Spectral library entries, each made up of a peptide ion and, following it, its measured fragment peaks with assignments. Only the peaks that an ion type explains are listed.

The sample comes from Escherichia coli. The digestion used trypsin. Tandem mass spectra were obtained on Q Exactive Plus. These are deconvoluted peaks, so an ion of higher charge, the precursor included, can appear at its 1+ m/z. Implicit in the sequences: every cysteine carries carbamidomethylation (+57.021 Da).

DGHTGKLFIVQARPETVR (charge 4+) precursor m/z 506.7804
<pre>
(110.071, 23) = Imm-H
(120.081, 12) = Imm-F
(175.119, 6) = y1
(310.115, 9) = b3
(414.732, 9) = y7++
(478.767, 24) = y8++
(502.278, 10) = precursor-H2O++++
(578.260, 5) = b6-H2O
(714.918, 8) = y12++
(1055.593, 100) = y9
(1168.681, 65) = y10
(1315.747, 55) = y11
(1714.987, 15) = y15
(1852.044, 10) = y16
</pre>
Est. probability: 99%

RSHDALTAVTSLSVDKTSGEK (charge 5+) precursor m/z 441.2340
<pre>
(110.071, 5) = Imm-H
(129.102, 52) = y1-H2O
(130.086, 6) = y1-NH3
(147.113, 13) = y1
(159.113, 8) = int. SV-CO
(173.128, 15) = int. VT-CO
(187.108, 22) = int. SV
(201.123, 11) = int. VT
(284.134, 9) = b5++
(340.675, 6) = b6++
(357.210, 4) = int. ALTA
(391.201, 9) = b7++
(417.714, 36) = b8-H2O++
(426.721, 13) = b8++
(432.219, 5) = y8++
(517.771, 9) = b10-H2O++
(521.260, 4) = y5
(567.260, 6) = b5
(575.803, 18) = y11++
(626.321, 10) = y12++
(763.383, 100) = b7-H2O
(852.433, 8) = b8
(863.430, 4) = y8
(950.479, 48) = y9
</pre>
Est. probability: 99%